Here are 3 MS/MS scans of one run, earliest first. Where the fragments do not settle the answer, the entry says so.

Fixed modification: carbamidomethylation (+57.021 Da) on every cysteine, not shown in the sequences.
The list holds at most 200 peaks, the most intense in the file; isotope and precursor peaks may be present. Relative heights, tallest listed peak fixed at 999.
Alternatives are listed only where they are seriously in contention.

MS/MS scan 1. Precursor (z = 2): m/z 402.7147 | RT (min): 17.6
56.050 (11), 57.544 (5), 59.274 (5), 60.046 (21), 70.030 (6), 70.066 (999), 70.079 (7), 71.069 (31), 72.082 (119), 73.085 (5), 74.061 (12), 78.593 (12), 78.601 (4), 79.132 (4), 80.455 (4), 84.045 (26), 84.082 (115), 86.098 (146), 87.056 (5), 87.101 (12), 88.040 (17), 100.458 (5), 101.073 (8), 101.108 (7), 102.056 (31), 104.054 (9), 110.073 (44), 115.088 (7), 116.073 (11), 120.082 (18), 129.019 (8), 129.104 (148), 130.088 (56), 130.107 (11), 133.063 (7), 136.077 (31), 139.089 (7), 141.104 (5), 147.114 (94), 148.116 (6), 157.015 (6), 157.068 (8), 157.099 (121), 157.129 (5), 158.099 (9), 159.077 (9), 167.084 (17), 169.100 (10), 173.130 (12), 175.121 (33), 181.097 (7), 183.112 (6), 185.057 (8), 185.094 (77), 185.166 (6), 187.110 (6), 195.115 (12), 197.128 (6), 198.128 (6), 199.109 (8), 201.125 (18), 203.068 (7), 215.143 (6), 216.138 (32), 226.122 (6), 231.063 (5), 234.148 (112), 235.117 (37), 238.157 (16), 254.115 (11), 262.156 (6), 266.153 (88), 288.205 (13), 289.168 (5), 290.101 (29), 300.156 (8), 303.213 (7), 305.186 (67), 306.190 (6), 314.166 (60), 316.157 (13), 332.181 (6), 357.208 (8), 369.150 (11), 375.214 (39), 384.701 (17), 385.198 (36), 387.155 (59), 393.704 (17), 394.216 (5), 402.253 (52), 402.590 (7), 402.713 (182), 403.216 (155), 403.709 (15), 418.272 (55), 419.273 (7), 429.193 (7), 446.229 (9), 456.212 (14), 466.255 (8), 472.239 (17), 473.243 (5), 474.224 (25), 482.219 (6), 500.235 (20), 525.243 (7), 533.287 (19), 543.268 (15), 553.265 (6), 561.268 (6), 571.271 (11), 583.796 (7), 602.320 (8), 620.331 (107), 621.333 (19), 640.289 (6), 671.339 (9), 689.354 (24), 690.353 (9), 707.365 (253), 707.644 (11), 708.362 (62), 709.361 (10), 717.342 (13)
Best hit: PSSDLASK
Posterior probability: 0.99
Other contenders: none
Annotation: 147.114: y1+ +K | 234.148: y2+ +S | 305.186: y3+ +A | 418.272: y4+ +L | 533.287: y5+ +D | 620.331: y6+ +S | 707.365: y7+ +S | 185.094: b2+ +PS | 387.155: b4+ +SD | 500.235: b5+ +L | 571.271: b6+ +A | 129.104: y1-H2O+ | 130.088: y1-NH3+ | 216.138: y2-H2O+ | 201.125: y4-NH3++ | 602.320: y6-H2O+ | 689.354: y7-H2O+ | 167.084: b2-H2O+ | 254.115: b3-H2O+ | 369.150: b4-H2O+ | 553.265: b6-H2O+ | 640.289: b7-H2O+ | 157.099: a2+ | 393.704: prec-H2O++ | 402.713: prec++ | 159.077: int. AS | 185.057: int. SD-H2O | 203.068: int. SD | 290.101: int. SSD | 300.156: int. DLA | 60.046: S immonium | 70.066: P immonium | 84.082: K-NH3 immonium | 86.098: L/I immonium | 88.040: D immonium | 101.108: K immonium | 71.069: P immonium 13C | 87.101: L/I immonium 13C | 130.107: y1-H2O+ 13C | 306.190: y3+ 13C | 403.216: prec++ 13C | 419.273: y4+ 13C | 621.333: y6+ 13C | 690.353: y7-H2O+ 13C | 708.362: y7+ 13C | 709.361: y7+ 13C2

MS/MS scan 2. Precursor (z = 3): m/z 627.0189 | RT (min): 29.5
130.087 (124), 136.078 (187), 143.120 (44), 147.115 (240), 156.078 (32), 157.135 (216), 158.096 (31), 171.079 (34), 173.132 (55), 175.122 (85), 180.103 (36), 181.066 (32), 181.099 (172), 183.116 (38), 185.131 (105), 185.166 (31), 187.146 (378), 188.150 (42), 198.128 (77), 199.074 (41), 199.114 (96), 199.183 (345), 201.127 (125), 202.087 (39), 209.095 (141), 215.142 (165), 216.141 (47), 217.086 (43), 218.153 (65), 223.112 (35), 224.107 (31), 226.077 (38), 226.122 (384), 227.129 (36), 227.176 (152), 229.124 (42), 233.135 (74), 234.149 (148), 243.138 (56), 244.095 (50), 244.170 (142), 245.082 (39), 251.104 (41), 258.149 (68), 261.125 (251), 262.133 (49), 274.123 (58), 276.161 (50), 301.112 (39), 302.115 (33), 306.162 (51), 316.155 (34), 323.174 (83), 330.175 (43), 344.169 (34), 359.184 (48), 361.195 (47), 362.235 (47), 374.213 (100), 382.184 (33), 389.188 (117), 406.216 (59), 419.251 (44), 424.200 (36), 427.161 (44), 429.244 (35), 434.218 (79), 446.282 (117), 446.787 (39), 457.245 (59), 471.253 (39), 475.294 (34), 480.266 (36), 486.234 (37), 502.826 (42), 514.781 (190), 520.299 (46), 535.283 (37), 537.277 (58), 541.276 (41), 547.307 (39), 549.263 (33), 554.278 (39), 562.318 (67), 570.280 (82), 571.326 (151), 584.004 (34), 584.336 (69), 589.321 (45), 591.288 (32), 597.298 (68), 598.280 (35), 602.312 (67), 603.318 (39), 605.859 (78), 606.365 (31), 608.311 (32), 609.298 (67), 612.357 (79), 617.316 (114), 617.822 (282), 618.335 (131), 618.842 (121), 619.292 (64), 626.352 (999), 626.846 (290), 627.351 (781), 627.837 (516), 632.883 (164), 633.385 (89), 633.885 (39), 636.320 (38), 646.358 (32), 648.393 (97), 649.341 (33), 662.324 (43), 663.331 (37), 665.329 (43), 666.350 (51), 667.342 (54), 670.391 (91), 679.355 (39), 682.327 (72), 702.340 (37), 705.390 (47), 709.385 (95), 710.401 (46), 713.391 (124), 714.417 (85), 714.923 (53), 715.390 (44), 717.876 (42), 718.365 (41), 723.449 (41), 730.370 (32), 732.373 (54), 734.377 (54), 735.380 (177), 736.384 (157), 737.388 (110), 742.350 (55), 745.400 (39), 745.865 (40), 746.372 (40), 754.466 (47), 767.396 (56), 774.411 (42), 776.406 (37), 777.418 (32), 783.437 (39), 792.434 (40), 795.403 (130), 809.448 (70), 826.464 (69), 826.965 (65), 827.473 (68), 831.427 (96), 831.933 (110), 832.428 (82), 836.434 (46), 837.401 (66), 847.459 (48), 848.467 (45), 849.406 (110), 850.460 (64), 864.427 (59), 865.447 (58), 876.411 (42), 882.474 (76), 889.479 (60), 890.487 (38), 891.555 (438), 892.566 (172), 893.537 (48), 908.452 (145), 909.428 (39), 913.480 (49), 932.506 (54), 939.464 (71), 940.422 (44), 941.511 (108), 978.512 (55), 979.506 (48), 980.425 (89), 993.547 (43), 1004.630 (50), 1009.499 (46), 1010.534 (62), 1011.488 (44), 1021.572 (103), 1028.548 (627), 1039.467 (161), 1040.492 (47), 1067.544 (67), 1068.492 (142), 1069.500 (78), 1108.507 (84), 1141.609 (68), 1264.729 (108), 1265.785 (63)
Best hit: EPPQYPYIPAHITKPK
Posterior probability: 0.65
Other contenders: none
Annotation: 147.115: y1+ +K | 244.170: y2+ +P | 723.449: y6+ | 362.235: y6++ | 891.555: y8+ +PA | 446.282: y8++ | 1004.630: y9+ +I | 502.826: y9++ | 1264.729: y11+ +PY | 632.883: y11++ | 714.417: y12++ +Y | 584.004: y15+++ +PPQ | 130.087: y1-NH3+ | 209.095: b2-H2O+ | 434.218: b4-H2O+ | 1067.544: b9-H2O+ | 1068.492: b9-NH3+ | 745.400: b13-H2O++ | 745.865: b13-NH3++ | 809.448: b14-H2O++ | 199.114: a2+ | 136.078: Y immonium | 446.787: y8++ 13C | 584.336: y15+++ 13C | 633.385: y11++ 13C | 633.885: y11++ 13C2 | 714.923: y12++ 13C | 746.372: b13-NH3++ 13C | 1069.500: b9-NH3+ 13C

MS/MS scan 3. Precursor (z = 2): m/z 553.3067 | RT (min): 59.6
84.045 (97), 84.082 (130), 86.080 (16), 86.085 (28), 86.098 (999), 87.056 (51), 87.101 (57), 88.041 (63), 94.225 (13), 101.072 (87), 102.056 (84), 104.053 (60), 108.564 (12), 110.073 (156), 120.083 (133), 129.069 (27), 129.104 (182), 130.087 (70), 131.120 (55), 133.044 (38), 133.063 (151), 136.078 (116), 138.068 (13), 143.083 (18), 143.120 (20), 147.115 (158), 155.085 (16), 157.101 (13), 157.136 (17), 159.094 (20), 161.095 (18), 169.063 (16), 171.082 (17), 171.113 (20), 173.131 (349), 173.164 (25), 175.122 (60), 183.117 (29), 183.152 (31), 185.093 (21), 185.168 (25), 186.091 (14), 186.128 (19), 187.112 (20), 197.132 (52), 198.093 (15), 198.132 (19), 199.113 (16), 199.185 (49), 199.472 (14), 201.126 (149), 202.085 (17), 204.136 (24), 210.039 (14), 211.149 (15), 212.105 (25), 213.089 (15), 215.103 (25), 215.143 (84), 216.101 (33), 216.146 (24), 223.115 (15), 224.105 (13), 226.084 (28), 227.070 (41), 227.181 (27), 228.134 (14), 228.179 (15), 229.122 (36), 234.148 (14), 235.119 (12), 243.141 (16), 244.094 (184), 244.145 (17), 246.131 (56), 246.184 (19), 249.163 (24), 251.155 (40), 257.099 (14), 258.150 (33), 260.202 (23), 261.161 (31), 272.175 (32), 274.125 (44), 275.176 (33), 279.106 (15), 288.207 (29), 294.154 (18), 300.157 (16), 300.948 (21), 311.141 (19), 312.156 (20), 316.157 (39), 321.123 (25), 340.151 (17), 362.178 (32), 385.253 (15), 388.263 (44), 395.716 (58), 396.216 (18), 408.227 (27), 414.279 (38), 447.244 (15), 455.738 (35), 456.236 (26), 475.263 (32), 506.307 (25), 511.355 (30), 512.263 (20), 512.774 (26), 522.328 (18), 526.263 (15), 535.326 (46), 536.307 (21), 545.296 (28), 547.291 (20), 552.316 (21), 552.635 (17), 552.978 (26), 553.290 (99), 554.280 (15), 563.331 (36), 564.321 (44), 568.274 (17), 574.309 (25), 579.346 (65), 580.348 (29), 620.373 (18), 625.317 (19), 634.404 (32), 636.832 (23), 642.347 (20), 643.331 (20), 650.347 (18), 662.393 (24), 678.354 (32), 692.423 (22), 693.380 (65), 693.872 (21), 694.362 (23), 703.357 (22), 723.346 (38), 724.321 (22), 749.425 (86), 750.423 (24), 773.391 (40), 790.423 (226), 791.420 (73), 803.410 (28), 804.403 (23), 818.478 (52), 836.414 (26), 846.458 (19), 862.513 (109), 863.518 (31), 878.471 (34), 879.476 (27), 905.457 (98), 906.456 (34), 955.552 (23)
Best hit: DQLDVFLQK
Posterior probability: 0.99
Other contenders: none
Annotation: 147.115: y1+ +K | 275.176: y2+ +Q | 388.263: y3+ +L | 535.326: y4+ +F | 634.404: y5+ +V | 749.425: y6+ +D | 862.513: y7+ +L | 244.094: b2+ +DQ | 129.104: y1-H2O+ | 130.087: y1-NH3+ | 258.150: y2-NH3+ | 226.084: b2-H2O+ | 227.070: b2-NH3+ | 340.151: b3-NH3+ | 88.041: a1+ | 216.101: a2+ | 362.178: int. DVF | 475.263: int. LDVF | 84.045: Q-NH3 immonium | 84.082: K-NH3 immonium | 86.098: L/I immonium | 101.072: Q immonium | 120.083: F immonium | 87.101: L/I immonium 13C | 750.423: y6+ 13C | 863.518: y7+ 13C

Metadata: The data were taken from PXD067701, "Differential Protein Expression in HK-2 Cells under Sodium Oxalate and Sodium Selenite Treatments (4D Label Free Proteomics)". Source species: Homo sapiens. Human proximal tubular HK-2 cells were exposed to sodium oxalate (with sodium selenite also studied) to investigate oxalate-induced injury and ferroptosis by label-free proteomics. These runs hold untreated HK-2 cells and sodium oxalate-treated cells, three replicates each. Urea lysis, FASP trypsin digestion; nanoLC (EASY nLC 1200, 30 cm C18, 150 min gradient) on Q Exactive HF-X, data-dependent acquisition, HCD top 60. Recorded for this sample: strain: HK-2; material: cells; treatment: sodium oxalate. The protease here was trypsin. Ion dissociation was performed by HCD.